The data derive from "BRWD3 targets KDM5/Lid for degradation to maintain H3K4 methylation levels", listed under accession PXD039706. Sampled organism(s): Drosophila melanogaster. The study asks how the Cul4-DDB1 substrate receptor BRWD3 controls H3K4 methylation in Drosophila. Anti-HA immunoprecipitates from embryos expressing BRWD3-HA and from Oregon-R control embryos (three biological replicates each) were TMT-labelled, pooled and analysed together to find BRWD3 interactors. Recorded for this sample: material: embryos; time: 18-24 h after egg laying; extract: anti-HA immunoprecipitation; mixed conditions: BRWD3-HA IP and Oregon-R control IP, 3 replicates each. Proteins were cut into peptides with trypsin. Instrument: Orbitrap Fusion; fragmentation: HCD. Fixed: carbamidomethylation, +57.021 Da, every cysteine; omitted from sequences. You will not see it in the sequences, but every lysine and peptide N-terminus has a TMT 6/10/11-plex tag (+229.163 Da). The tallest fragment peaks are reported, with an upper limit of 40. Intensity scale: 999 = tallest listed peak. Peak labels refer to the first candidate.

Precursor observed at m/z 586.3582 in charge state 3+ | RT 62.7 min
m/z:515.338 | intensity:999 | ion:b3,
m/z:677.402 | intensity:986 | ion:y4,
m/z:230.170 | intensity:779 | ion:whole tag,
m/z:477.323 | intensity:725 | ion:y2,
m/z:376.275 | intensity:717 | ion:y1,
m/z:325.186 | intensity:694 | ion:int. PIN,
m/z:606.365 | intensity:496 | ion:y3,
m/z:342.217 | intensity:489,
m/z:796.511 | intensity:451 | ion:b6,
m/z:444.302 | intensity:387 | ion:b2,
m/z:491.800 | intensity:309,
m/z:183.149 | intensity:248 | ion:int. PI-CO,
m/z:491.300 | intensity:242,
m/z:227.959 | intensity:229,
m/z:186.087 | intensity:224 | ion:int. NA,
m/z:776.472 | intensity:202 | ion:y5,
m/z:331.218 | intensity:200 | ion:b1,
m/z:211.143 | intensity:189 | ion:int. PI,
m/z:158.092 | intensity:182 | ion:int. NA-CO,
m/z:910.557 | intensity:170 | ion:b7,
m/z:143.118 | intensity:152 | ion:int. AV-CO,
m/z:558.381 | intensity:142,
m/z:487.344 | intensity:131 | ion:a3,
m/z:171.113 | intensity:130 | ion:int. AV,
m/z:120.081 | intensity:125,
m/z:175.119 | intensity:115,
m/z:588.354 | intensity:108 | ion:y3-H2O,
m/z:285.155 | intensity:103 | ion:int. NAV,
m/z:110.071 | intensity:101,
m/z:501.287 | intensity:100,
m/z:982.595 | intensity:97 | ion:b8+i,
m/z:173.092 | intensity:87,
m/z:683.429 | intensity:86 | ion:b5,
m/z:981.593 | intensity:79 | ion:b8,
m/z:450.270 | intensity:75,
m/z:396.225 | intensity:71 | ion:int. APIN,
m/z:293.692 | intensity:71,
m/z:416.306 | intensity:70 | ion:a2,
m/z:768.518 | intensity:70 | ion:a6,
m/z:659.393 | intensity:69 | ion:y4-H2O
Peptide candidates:
1) TIAAPINAVAETK - 0.99
Elemental formula: C73[13C]8H139N17[15N]2O23; Calculated monoisotopic mass: 1756.0500 Da; Matched intensity: 81%; Residues the ladder does not order: A4-P5